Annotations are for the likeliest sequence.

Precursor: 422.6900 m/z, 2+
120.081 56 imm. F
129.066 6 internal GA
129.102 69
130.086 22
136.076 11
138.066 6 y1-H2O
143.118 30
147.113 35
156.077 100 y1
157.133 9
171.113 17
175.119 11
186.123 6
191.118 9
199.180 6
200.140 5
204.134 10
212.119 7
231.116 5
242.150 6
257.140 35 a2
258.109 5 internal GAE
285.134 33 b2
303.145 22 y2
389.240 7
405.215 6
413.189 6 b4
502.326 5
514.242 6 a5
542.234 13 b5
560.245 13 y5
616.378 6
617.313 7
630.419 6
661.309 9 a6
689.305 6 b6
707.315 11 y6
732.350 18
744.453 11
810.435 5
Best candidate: HFGAEFH
Estimated confidence: high, 98%
Other possibilities: -
Chemical formula: C40H49N11O10
Calculated monoisotopic mass: 843.3664 Da
Error: -1.1 ppm
Bonds covered: 5 of 6
Taxon: Fervidobacterium pennivorans
Neutral mass: 843.365 Da
Order not fixed by the main ion series: G3-A4

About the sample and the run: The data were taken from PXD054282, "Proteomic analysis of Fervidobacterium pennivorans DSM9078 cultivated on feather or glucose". Sample: Fervidobacterium pennivorans DSM 9078. Digest: trypsin. Spectrometer: Orbitrap Exploris 480.